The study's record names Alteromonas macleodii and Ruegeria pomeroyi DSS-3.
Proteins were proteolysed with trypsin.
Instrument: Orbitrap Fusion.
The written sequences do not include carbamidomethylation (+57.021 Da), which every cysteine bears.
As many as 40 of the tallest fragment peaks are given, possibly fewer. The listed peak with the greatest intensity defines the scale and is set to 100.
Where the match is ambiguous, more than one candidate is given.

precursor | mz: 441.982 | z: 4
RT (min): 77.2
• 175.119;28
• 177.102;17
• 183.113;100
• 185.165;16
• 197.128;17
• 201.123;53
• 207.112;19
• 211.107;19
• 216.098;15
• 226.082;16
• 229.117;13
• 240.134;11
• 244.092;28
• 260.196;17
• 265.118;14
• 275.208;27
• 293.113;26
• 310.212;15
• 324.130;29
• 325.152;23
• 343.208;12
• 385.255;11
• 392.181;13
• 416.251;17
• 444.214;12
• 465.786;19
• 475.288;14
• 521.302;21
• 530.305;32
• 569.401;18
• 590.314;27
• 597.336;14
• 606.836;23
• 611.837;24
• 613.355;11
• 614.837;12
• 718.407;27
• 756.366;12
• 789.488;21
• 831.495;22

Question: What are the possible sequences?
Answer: EVNEAYEVLKDAEKK
ID confidence: 99%

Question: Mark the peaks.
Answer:
201.123 → a2
211.107 → b2-H2O
229.117 → b2
275.208 → y2
325.152 → b3-H2O
392.181 → int. YEV
416.251 → y7++
465.786 → y8++
475.288 → y4
521.302 → y9-H2O++
530.305 → y9++
590.314 → y5
611.837 → y10++
718.407 → y6
831.495 → y7

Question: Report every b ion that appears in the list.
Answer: b2.

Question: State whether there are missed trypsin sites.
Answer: Yes, 2; the enzyme did not cut after K10 and K14.

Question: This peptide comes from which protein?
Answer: Chaperone protein DnaJ (dnaJ, Q5LWJ5, Ruegeria pomeroyi), residues 49 to 63.

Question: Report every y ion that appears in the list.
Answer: y2, y4, y5, y6, y7, y8, y9 and y10.